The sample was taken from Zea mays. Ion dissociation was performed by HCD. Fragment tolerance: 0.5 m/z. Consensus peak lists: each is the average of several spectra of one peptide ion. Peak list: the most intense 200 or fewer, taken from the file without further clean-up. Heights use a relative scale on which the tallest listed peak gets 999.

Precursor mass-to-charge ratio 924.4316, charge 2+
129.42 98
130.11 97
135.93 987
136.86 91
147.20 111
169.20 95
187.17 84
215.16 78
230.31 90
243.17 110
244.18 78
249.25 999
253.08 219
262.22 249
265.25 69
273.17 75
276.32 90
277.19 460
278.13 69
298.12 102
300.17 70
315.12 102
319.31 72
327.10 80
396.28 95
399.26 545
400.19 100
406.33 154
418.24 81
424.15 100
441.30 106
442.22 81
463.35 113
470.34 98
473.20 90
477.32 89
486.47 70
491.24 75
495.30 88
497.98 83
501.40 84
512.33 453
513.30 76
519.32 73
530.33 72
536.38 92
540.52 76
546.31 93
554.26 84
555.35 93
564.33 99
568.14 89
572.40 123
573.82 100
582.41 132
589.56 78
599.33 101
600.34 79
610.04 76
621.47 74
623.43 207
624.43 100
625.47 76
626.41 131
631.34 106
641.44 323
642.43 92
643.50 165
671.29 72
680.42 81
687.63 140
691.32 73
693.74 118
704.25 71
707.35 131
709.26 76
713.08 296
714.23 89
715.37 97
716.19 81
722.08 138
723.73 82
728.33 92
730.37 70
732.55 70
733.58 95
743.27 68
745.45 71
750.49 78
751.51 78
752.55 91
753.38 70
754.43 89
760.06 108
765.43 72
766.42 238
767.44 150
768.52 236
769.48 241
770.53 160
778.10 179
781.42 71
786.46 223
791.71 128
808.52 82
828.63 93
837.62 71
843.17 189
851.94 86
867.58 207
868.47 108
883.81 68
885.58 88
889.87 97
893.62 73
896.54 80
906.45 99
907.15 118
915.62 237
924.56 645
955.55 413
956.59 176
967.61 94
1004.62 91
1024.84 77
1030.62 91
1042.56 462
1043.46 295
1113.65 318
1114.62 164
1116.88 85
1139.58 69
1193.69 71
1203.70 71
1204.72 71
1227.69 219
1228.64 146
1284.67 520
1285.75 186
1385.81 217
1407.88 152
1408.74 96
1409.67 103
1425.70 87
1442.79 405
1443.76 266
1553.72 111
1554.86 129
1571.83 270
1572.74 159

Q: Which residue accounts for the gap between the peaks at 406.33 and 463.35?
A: Observed 57.02, residue mass 57.02, matched to glycine (G).

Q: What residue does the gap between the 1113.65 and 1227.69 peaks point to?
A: gap=114.04; residue=asparagine (N); residue mass=114.04

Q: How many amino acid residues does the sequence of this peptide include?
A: Residues: 16.

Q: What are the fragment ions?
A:
- 147.20: y1+ +K
- 262.22: y2+ +D
- 399.26: y3+ +H
- 512.33: y4+ +L
- 641.44: y5+ +E
- 769.48: y6+ +Q
- 955.55: y7+ +W
- 1042.56: y8+ +S
- 1113.65: y9+ +A
- 1227.69: y10+ +N
- 1284.67: y11+ +G
- 1385.81: y12+ +T
- 1442.79: y13+ +G
- 722.08: y13++
- 1571.83: y14+ +E
- 786.46: y14++
- 277.19: b2+ +YL
- 406.33: b3+ +E
- 463.35: b4+ +G
- 564.33: b5+ +T
- 621.47: b6+ +G
- 893.62: b9+ +NAS
- 495.30: y4-NH3+
- 623.43: y5-H2O+
- 1425.70: y13-NH3+
- 546.31: b5-H2O+
- 249.25: a2+
- 536.38: a5+
- 707.35: a7+
- 915.62: prec-H2O++
- 400.19: y3+ M+1
- 513.30: y4+ M+1
- 642.43: y5+ M+1
- 956.59: y7+ M+1
- 1043.46: y8+ M+1
- 1114.62: y9+ M+1
- 1228.64: y10+ M+1
- 1285.75: y11+ M+1
- 1443.76: y13+ M+1
- 1572.74: y14+ M+1

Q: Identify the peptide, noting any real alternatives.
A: YLEGTGNASWQELHDK
Posterior probability: 99%